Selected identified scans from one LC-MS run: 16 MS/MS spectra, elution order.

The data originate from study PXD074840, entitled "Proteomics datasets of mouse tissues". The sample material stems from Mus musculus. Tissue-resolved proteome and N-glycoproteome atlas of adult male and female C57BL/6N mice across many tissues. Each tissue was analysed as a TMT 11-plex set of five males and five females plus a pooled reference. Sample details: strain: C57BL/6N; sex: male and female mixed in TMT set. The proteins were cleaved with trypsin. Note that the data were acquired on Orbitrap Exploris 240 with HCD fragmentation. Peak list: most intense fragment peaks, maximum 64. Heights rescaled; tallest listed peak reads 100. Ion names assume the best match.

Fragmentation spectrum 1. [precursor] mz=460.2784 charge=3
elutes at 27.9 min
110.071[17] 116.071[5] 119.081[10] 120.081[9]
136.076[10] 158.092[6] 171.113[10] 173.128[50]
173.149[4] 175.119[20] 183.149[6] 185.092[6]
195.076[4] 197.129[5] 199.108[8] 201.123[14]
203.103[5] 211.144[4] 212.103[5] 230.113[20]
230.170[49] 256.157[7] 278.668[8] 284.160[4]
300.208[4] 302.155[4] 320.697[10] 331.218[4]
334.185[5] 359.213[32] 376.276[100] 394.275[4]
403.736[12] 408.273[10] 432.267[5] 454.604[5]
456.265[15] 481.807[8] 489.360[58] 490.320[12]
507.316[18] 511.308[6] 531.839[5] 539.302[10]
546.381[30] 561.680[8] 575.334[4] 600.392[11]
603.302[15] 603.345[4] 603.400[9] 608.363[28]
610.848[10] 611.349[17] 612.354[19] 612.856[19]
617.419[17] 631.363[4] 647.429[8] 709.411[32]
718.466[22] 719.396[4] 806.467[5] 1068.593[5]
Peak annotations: 175.12: y1; 408.27: b3(2+); 481.81: b4(2+); 158.09: y1-NH3; 454.60: precursor-NH3(3+); 120.08: F immonium; 230.17: tag ion
Assignment: [TMT6plex]-VK[TMT6plex]EFQNR (90%)
Molecular formula: C56[13C]8H105N15[15N]2O16 | Calculated mass: 1377.8134 Da | Precursor error: -0.0 ppm | Explained intensity: 12% | Bond coverage: 3 of 6 | Source protein: Aminomethyltransferase, mitochondrial (Amt, Q8CFA2)

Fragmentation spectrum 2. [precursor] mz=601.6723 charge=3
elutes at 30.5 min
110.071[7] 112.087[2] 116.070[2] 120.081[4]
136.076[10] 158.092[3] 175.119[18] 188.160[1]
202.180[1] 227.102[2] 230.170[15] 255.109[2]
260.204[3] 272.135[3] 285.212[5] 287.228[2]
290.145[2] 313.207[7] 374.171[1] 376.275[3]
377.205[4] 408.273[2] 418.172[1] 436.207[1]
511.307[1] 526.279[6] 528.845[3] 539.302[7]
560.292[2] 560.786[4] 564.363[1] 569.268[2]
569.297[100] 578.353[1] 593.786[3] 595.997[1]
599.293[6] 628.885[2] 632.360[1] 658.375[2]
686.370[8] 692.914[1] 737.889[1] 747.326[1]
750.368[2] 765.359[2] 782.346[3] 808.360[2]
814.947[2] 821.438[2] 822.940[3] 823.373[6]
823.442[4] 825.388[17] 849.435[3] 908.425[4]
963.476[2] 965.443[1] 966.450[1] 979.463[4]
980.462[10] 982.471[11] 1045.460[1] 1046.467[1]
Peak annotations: 175.12: y1; 290.15: y2; 747.33: y6; 374.17: y6(2+); 737.89: y10(2+); 408.27: b3(2+); 528.85: b5(2+); 564.36: b6(2+); 628.89: b7(2+); 692.91: b8(2+); 814.95: b10(2+); 158.09: y1-NH3; 272.14: y2-H2O; 596.00: precursor-NH3(3+); 112.09: R-NH3 immonium; 230.17: tag ion
Assignment: [TMT6plex]-VK[TMT6plex]ELQAEQEDR (90%)
Molecular formula: C71[13C]8H133N19[15N]2O26 | Calculated mass: 1801.9940 Da | Precursor error: +0.6 ppm | Explained intensity: 18% | Bond coverage: 8 of 10 | Source protein: Vigilin (Hdlbp, Q8VDJ3)

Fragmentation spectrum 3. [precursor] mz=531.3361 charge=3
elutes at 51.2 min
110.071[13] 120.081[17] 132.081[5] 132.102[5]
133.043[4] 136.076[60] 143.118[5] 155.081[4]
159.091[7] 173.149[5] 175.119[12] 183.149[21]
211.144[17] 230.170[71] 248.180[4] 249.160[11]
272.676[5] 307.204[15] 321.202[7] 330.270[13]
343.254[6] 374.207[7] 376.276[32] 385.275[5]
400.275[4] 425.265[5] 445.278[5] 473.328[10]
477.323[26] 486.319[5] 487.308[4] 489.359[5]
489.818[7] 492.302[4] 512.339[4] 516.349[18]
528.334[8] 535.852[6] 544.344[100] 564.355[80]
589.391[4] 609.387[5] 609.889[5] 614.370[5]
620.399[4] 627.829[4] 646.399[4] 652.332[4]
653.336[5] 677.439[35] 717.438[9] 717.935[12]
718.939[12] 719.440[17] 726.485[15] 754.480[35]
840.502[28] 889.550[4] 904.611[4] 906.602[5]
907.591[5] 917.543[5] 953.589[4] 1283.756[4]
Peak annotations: 175.12: y1; 489.82: y6(2+); 646.40: y9(2+); 400.28: b2; 614.37: b4; 486.32: b5(2+); 535.85: b6(2+); 609.39: b7(2+); 120.08: F immonium; 230.17: tag ion; 609.89: b7(2+) M+1
Assignment: [TMT6plex]-AVVDK[TMT6plex]VFLSR (90%)
Molecular formula: C68[13C]8H128N16[15N]2O18 | Calculated mass: 1590.9863 Da | Precursor error: +0.1 ppm | Explained intensity: 16% | Bond coverage: 7 of 9 | Source protein: ATP-binding cassette sub-family D member 3 (Abcd3, P55096)

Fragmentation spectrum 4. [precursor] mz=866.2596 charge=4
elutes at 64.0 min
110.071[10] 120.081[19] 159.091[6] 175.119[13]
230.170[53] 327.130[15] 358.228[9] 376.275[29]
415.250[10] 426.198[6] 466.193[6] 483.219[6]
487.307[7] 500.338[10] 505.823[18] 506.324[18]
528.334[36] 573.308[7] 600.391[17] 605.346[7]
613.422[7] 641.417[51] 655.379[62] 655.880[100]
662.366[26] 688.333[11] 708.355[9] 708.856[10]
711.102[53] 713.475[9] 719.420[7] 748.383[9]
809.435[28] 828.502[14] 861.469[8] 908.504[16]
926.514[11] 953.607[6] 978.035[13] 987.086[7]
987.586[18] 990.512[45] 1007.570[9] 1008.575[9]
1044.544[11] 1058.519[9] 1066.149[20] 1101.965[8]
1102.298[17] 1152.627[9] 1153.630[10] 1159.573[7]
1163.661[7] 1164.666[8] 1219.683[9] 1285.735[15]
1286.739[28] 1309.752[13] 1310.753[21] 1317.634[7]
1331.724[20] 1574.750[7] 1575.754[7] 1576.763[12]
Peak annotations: 376.28: y1; 1066.15: y13(2+); 711.10: y13(3+); 487.31: b3; 600.39: b4; 713.48: b5; 828.50: b6; 1331.72: b11; 230.17: tag ion
Assignment: [TMT6plex]-GSLLIDSSTIDPSVSK[TMT6plex]ELAK[TMT6plex]EVEK[TMT6plex] (90%)
Molecular formula: C142[13C]16H269N31[15N]4O49 | Calculated mass: 3461.0052 Da | Precursor error: +1.2 ppm | Explained intensity: 21% | Bond coverage: 6 of 23 | Source protein: 3-hydroxyisobutyrate dehydrogenase, mitochondrial (Hibadh, Q99L13)

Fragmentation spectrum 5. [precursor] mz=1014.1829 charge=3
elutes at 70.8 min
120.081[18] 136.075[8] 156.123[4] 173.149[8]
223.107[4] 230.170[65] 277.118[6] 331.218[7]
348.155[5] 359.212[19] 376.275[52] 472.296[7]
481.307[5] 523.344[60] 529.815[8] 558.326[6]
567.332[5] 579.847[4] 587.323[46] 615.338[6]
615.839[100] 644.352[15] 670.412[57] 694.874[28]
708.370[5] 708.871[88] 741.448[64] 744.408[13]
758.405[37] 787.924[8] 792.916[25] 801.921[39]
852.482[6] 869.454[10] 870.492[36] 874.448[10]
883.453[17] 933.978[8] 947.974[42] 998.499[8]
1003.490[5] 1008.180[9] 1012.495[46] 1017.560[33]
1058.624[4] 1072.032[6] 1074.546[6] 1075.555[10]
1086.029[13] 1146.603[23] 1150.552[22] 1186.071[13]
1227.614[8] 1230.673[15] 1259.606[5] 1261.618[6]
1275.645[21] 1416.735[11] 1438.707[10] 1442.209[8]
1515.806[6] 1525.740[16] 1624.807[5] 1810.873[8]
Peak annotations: 376.28: y1; 523.34: y2; 670.41: y3; 741.45: y4; 870.49: y5; 1017.56: y6; 1146.60: y7; 1275.65: y8; 1438.71: y9; 1525.74: y10; 1624.81: y11; 1810.87: y13; 1227.61: y17(2+); 359.21: b1; 472.30: b2; 587.32: b3; 1058.62: b5; 529.82: b5(2+); 558.33: b6(2+); 1230.67: b7; 615.84: b7(2+); 644.35: b8(2+); 1416.74: b9; 708.87: b9(2+); 1515.81: b10; 758.41: b10(2+); 801.92: b11(2+); 883.45: b12(2+); 947.97: b13(2+); 1012.50: b14(2+); 1086.03: b15(2+); 1150.55: b16(2+); 1186.07: b17(2+); 1259.61: b18(2+); 852.48: y5-H2O; 792.92: b11-H2O(2+); 874.45: b12-H2O(2+); 1003.49: b14-H2O(2+); 331.22: a1; 1008.18: precursor-H2O(3+); 277.12: int(EF); 348.16: int(FEA); 120.08: F immonium; 136.08: Y immonium; 230.17: tag ion
Assignment: [TMT6plex]-ELDK[TMT6plex]NGDGEVSYEEFEAFFK[TMT6plex] (99%)
Molecular formula: C130[13C]12H209N26[15N]3O44 | Calculated mass: 3039.5322 Da | Precursor error: -1.7 ppm | Explained intensity: 88% | Bond coverage: 18 of 19 | Source protein: Protein S100-G (S100g, P97816)

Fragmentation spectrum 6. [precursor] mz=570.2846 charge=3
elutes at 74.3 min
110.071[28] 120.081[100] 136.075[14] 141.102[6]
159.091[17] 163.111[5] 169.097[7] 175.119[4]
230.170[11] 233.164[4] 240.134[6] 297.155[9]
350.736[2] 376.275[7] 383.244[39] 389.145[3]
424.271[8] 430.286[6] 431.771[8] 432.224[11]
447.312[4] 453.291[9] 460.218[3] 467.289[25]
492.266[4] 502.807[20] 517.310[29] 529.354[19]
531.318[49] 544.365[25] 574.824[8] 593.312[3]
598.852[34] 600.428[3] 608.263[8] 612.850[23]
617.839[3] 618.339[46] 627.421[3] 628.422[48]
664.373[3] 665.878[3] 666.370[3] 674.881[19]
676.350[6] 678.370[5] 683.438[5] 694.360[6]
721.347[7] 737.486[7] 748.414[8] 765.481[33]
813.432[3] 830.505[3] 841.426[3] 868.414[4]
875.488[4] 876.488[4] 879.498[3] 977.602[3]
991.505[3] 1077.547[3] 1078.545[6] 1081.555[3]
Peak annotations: 175.12: y1; 608.26: y4; 721.35: y5; 868.41: y6; 492.27: b2; 593.31: b3; 694.36: b4; 841.43: b5; 676.35: b4-H2O; 666.37: a4; 813.43: a5; 120.08: F immonium; 230.17: tag ion
Assignment: [TMT6plex]-FDTTFFLC[Carbamidomethyl]C[Carbamidomethyl]LR (99%)
Molecular formula: C75[13C]4H118N17[15N]O20S2 | Calculated mass: 1707.8316 Da | Precursor error: +0.2 ppm | Explained intensity: 20% | Bond coverage: 7 of 10 | Source protein: Acyl-coenzyme A diphosphatase NUDT19 (Nudt19, P11930)
Probably mixed in: [TMT6plex]-SIVVHPAAGYMFLSDWFRPAK[TMT6plex] [z=5] - 376.28: y1; 430.29: b2; 447.31: y2; 529.35: b3; 544.37: y3; 628.42: b4; 765.48: b5

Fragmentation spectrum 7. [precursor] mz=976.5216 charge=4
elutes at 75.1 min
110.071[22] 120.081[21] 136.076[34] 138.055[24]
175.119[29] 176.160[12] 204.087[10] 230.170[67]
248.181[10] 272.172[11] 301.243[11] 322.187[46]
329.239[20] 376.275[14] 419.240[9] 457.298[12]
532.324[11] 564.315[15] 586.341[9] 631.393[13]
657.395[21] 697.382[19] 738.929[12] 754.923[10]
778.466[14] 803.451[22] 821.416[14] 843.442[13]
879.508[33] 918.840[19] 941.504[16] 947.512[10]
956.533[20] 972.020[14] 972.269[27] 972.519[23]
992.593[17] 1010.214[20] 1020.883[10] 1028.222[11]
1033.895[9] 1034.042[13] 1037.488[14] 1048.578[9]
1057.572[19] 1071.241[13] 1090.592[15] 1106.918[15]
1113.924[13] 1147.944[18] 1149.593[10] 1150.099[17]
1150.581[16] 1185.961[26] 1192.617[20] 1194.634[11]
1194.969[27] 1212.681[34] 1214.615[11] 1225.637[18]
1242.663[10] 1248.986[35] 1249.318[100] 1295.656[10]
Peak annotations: 175.12: y1; 322.19: y2; 564.32: y4; 821.42: y6; 1037.49: y8; 1150.58: y9; 947.51: y14(2+); 1149.59: y17(2+); 1295.66: y19(2+); 1020.88: y21(3+); 329.24: b1; 457.30: b2; 586.34: b3; 843.44: b5; 956.53: b6; 657.40: b7(2+); 738.93: b8(2+); 803.45: b9(2+); 941.50: b11(2+); 1034.04: b13(2+); 1090.59: b14(2+); 1028.22: b20(3+); 1113.92: b22(3+); 1194.63: b24(3+); 301.24: a1; 972.02: precursor-H2O(4+); 972.27: precursor-NH3(4+); 120.08: F immonium; 136.08: Y immonium; 230.17: tag ion; 972.52: precursor-NH3(4+) M+1; 1150.10: y17(2+) M+1; 1194.97: b24(3+) M+1
Assignment: [TMT6plex]-VQEQELK[TMT6plex]YEFEQGLSEK[TMT6plex]LSEQELEFR (99%)
Molecular formula: C166[13C]12H279N38[15N]3O56 | Calculated mass: 3902.0558 Da | Precursor error: +0.4 ppm | Explained intensity: 51% | Bond coverage: 18 of 25 | Source protein: MICOS complex subunit Mic60 (Immt, Q8CAQ8)

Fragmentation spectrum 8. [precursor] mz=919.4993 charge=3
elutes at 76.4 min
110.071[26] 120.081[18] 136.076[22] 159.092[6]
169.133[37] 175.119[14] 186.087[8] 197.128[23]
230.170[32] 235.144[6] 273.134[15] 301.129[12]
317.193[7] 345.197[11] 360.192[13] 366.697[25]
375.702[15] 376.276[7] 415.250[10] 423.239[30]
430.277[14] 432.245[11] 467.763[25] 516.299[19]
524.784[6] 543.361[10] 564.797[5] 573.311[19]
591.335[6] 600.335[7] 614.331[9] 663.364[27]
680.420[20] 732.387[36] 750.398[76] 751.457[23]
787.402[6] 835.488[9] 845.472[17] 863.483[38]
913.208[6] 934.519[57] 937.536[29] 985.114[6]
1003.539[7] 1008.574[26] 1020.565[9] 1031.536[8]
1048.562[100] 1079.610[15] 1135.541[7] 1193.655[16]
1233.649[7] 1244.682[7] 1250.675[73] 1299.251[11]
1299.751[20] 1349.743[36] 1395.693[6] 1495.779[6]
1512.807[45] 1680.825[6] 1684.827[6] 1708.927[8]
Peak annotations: 175.12: y1; 317.19: y3; 430.28: y4; 543.36: y5; 680.42: y6; 751.46: y7; 937.54: y8; 1008.57: y9; 1079.61: y10; 1193.66: y11; 1250.68: y12; 1349.74: y13; 1512.81: y14; 1708.93: y16; 415.25: b2; 516.30: b3; 663.36: b4; 750.40: b5; 863.48: b6; 934.52: b7; 1048.56: b8; 1244.68: b10; 1233.65: y12-NH3; 1495.78: y14-NH3; 732.39: b5-H2O; 845.47: b6-H2O; 1031.54: b8-NH3; 835.49: a6; 1020.57: a8; 169.13: int(PV-CO); 186.09: int(AN); 197.13: int(PV); 360.19: int(PVY); 110.07: H immonium; 120.08: F immonium; 136.08: Y immonium; 159.09: W immonium; 230.17: tag ion
Assignment: [TMT6plex]-NATFSIANPVYVGNAAWAHILAAR (99%)
Molecular formula: C124[13C]4H195N34[15N]O33 | Calculated mass: 2755.4761 Da | Precursor error: -0.0 ppm | Explained intensity: 77% | Bond coverage: 20 of 23

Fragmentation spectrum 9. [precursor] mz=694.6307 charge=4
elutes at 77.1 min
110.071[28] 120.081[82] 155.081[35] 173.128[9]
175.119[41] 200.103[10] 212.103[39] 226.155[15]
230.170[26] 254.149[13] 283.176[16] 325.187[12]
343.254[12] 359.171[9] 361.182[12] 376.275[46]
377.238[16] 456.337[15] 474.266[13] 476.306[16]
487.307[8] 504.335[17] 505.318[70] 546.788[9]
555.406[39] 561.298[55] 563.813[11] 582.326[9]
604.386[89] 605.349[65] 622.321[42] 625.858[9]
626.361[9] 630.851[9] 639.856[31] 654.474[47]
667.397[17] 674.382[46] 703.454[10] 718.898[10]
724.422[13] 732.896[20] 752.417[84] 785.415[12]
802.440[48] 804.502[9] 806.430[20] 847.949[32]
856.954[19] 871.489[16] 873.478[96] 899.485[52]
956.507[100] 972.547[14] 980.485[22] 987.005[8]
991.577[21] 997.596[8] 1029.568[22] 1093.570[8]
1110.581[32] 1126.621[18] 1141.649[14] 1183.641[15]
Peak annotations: 376.28: y1; 505.32: y2; 604.39: y3; 703.45: y4; 804.50: y5; 343.25: b1; 456.34: b2; 555.41: b3; 654.47: b4; 997.60: b7; 1141.65: b9; 639.86: b10(2+); 732.90: b11(2+); 806.43: b12(2+); 856.95: b13(2+); 487.31: y2-H2O; 630.85: b10-H2O(2+); 847.95: b13-H2O(2+); 110.07: H immonium; 120.08: F immonium; 230.17: tag ion
Assignment: [TMT6plex]-LLVVPMDGSHWFTMQTVVEK[TMT6plex] (99%)
Molecular formula: C122[13C]8H205N27[15N]2O33S2 | Calculated mass: 2774.4905 Da | Precursor error: +1.1 ppm | Explained intensity: 36% | Bond coverage: 15 of 19

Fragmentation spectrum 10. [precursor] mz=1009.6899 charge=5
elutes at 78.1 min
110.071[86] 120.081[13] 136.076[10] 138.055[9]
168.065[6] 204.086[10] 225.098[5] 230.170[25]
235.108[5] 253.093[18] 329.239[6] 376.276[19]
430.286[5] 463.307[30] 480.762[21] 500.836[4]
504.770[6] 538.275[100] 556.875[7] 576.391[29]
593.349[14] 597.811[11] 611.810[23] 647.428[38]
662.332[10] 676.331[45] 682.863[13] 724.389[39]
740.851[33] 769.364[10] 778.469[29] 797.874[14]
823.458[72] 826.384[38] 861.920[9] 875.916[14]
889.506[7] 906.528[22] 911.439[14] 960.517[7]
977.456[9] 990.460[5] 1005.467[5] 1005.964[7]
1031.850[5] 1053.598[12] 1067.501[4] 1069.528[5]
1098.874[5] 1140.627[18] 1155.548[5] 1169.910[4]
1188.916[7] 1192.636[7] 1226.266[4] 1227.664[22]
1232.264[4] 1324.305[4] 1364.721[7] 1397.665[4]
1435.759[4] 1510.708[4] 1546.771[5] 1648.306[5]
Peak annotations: 376.28: y1; 463.31: y2; 576.39: y3; 647.43: y4; 778.47: y5; 906.53: y6; 1053.60: y7; 1140.63: y8; 1227.66: y9; 1364.72: y10; 682.86: y10(2+); 1435.76: y11; 1192.64: y17(2+); 1546.77: y23(2+); 1098.87: y25(3+); 1169.91: y28(3+); 1188.92: y29(3+); 329.24: b1; 430.29: b2; 593.35: b3; 724.39: b4; 823.46: b5; 960.52: b6; 480.76: b6(2+); 538.28: b7(2+); 611.81: b8(2+); 676.33: b9(2+); 740.85: b10(2+); 769.36: b11(2+); 797.87: b12(2+); 826.38: b13(2+); 875.92: b14(2+); 911.44: b15(2+); 1005.47: b17(2+); 889.51: y6-NH3; 225.10: int(HS); 235.11: int(SF); 253.09: int(HD); 110.07: H immonium; 120.08: F immonium; 136.08: Y immonium; 230.17: tag ion; 1005.96: b17(2+) M+1
Assignment: [TMT6plex]-VTYMVHDFEEGGGVAMGMYNQDK[TMT6plex]SIEDFAHSSFQMALSK[TMT6plex] (99%)
Molecular formula: C214[13C]12H342N51[15N]3O68S4 | Calculated mass: 5043.4160 Da | Precursor error: -0.6 ppm | Explained intensity: 87% | Bond coverage: 29 of 38 | Source protein: Isocitrate dehydrogenase [NADP] cytoplasmic (Idh1, O88844)

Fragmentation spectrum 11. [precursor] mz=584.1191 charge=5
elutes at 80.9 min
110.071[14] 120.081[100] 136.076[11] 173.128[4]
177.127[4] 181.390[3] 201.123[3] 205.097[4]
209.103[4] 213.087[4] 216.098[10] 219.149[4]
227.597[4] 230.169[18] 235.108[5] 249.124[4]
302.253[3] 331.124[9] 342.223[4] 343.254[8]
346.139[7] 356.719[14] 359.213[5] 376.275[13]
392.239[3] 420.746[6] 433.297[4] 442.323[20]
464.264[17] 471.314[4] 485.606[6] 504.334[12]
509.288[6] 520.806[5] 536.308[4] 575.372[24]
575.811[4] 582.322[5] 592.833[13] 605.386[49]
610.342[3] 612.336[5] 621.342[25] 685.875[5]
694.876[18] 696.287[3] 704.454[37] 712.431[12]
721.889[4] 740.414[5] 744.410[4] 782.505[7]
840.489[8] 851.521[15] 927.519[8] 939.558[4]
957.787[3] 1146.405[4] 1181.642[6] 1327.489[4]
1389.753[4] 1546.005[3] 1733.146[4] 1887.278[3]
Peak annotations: 376.28: y1; 504.33: y2; 575.37: y3; 712.43: y4; 356.72: y4(2+); 392.24: y5(2+); 840.49: y6; 420.75: y6(2+); 927.52: y7; 464.26: y7(2+); 520.81: y8(2+); 592.83: y10(2+); 621.34: y11(2+); 694.88: y12(2+); 744.41: y13(2+); 343.25: b1; 442.32: b2; 605.39: b3; 704.45: b4; 851.52: b5; 1181.64: b8; 612.34: y11-H2O(2+); 685.88: y12-H2O(2+); 173.13: int(TV-CO); 201.12: int(TV); 205.10: int(FG); 209.10: int(AH); 216.10: int(SQ); 235.11: int(FS); 249.12: int(FT); 331.12: int(SQD); 110.07: H immonium; 120.08: F immonium; 136.08: Y immonium; 230.17: tag ion
Assignment: [TMT6plex]-LVYVFSQDFTVFGGSLSGAHAQK[TMT6plex] (99%)
Molecular formula: C130[13C]8H208N30[15N]2O37 | Calculated mass: 2915.5587 Da | Precursor error: +0.1 ppm | Explained intensity: 81% | Bond coverage: 18 of 22 | Source protein: Propionyl-CoA carboxylase beta chain, mitochondrial (Pccb, Q99MN9)

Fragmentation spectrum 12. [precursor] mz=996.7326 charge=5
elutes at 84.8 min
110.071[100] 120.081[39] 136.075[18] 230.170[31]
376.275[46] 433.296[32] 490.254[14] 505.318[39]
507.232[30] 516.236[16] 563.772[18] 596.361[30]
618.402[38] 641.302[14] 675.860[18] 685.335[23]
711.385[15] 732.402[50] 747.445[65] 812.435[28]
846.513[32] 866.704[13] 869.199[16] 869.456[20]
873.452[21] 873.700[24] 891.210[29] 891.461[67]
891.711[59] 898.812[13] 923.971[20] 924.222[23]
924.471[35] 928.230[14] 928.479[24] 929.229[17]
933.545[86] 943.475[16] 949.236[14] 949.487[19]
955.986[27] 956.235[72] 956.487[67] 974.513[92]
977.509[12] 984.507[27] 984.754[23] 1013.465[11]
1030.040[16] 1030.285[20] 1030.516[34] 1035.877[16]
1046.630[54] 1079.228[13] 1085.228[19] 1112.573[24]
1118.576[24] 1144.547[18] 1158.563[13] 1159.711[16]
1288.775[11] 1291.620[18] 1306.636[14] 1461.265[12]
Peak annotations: 376.28: y1; 505.32: y2; 618.40: y3; 747.45: y4; 846.51: y5; 933.55: y6; 1046.63: y7; 1159.71: y8; 490.25: b2; 675.86: b7(2+); 732.40: b8(2+); 1461.27: b19(2+); 974.51: b19(3+); 1035.88: b21(3+); 1118.58: b23(3+); 641.30: int(PSFTHA); 110.07: H immonium; 120.08: F immonium; 136.08: Y immonium; 230.17: tag ion
Assignment: [TMT6plex]-MEPENK[TMT6plex]YLPELMAEK[TMT6plex]DSLDPSFTHAMQLLSVEIEK[TMT6plex] (90%)
Molecular formula: C211[13C]16H364N46[15N]4O67S3 | Calculated mass: 4978.6193 Da | Precursor error: +1.5 ppm | Explained intensity: 43% | Bond coverage: 14 of 34 | Source protein: KH domain-containing, RNA-binding, signal transduction-associated protein 1 (Khdrbs1, Q60749)

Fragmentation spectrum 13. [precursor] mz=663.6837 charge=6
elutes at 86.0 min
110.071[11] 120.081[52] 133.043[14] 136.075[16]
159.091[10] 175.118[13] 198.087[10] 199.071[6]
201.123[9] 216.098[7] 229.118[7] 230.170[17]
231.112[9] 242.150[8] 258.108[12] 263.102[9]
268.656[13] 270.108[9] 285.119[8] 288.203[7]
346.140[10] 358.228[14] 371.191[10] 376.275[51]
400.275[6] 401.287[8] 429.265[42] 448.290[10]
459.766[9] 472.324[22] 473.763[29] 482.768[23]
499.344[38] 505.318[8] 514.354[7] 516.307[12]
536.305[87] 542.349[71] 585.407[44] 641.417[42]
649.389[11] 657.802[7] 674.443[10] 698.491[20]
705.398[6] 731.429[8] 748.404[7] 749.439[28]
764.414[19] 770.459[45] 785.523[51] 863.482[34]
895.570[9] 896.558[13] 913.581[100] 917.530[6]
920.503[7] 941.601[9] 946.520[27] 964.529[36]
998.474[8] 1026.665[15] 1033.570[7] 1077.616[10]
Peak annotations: 376.28: y1; 536.31: y2; 268.66: y2(2+); 649.39: y3; 764.41: y4; 863.48: y5; 358.23: b1; 429.27: b2; 542.35: b3; 641.42: b4; 770.46: b5; 917.53: b6; 514.35: a3; 201.12: int(VT); 229.12: int(VE); 242.15: int(IQ); 258.11: int(QE); 263.10: int(FD); 371.19: int(IQE); 110.07: H immonium; 120.08: F immonium; 133.04: C(cam) immonium; 159.09: W immonium; 230.17: tag ion
Assignment: [TMT6plex]-QALVEFDTAIQEILVTHWHSDHSGGIVDIC[Carbamidomethyl]K[TMT6plex] (90%)
Molecular formula: C172[13C]8H280N44[15N]2O53S | Calculated mass: 3976.0559 Da | Precursor error: +0.7 ppm | Explained intensity: 47% | Bond coverage: 11 of 30 | Source protein: Endoribonuclease LACTB2 (Lactb2, Q99KR3)
Probably mixed in: [TMT6plex]-AVVYSNTIQSIIAIIR [z=3] - 175.12: y1; 288.20: y2; 400.28: b2; 401.29: y3; 472.32: y4; 499.34: b3; 585.41: y5; 698.49: y6; 749.44: b5; 785.52: y7; 913.58: y8; 964.53: b7; 1026.67: y9; 1077.62: b8

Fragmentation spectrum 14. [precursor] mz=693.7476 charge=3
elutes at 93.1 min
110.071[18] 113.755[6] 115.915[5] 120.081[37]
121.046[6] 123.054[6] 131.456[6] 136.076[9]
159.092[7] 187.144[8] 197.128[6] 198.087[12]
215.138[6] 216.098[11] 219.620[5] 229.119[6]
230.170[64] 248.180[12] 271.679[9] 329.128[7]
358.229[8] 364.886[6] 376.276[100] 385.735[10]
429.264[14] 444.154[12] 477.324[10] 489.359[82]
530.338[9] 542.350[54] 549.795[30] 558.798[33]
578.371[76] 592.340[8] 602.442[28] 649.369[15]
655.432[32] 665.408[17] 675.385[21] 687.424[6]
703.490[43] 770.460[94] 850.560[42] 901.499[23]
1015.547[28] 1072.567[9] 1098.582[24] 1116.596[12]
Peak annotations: 376.28: y1; 489.36: y2; 602.44: y3; 703.49: y4; 850.56: y5; 358.23: b1; 429.26: b2; 542.35: b3; 655.43: b4; 770.46: b5; 901.50: b6; 1015.55: b7; 1116.60: b8; 1098.58: b8-H2O; 187.14: int(TL-CO); 197.13: int(TL-H2O); 198.09: int(NT-H2O); 215.14: int(TL); 216.10: int(NT); 229.12: int(ID); 120.08: F immonium; 230.17: tag ion
Assignment: [TMT6plex]-QALIDMNTLFTLLK[TMT6plex] (99%)
Molecular formula: C90[13C]8H165N19[15N]2O25S | Calculated mass: 2078.2215 Da | Precursor error: -0.3 ppm | Explained intensity: 67% | Bond coverage: 13 of 13 | Source protein: Iron-sulfur clusters transporter ABCB7, mitochondrial (Abcb7, Q61102)

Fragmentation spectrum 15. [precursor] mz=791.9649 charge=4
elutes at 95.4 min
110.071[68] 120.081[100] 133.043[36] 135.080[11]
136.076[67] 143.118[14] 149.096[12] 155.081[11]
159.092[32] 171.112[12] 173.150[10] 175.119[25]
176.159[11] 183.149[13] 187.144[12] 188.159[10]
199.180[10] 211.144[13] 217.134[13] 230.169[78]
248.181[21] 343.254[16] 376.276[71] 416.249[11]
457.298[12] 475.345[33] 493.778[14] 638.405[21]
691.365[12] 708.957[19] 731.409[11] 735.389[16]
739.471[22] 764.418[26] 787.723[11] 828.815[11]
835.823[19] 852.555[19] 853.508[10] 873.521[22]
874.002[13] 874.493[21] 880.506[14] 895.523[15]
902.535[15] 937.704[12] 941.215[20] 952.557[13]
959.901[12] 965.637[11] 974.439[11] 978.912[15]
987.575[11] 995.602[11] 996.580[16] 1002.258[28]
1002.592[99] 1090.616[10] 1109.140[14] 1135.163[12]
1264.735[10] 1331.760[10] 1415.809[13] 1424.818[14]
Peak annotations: 376.28: y1; 475.35: y2; 638.41: y3; 416.25: b1; 739.47: b4; 852.56: b5; 965.64: b6; 895.52: b14(2+); 110.07: H immonium; 136.08: Y immonium; 159.09: W immonium; 230.17: tag ion
Assignment: [TMT6plex]-WLPIILLTSDGTIHLLPGDELYVK[TMT6plex] (90%)
Molecular formula: C145[13C]8H244N30[15N]2O39 | Calculated mass: 3163.8303 Da | Precursor error: +0.1 ppm | Explained intensity: 33% | Bond coverage: 8 of 23 | Source protein: Acyl-coenzyme A diphosphatase NUDT19 (Nudt19, P11930)

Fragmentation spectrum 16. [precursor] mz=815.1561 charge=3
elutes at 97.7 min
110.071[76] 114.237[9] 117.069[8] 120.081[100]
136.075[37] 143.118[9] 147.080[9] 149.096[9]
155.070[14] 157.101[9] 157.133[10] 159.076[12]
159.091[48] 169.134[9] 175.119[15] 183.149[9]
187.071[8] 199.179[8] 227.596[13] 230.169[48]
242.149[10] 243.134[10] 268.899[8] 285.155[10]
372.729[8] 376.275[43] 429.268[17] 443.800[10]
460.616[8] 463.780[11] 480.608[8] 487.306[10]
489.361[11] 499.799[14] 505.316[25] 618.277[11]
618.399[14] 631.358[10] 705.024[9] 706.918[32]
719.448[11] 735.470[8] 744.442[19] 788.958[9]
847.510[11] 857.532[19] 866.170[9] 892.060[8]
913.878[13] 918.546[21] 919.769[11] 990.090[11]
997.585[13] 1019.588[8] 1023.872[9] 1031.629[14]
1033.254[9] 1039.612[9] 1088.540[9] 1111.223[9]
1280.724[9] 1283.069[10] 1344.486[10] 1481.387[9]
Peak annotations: 376.28: y1; 505.32: y2; 618.40: y3; 719.45: y4; 847.51: y5; 918.55: y6; 1031.63: y7; 487.31: b3; 631.36: b5; 744.44: b6; 857.53: b7; 997.59: b9-H2O; 242.15: int(ALG); 285.16: int(LGN); 230.17: tag ion
Assignment: [TMT6plex]-AVSSGILSALGNLLAQTIEK[TMT6plex] (99%)
Molecular formula: C103[13C]8H193N25[15N]2O33 | Calculated mass: 2442.4463 Da | Precursor error: +0.1 ppm | Explained intensity: 28% | Bond coverage: 11 of 19 | Source protein: Peroxisomal membrane protein 2 (Pxmp2, P42925)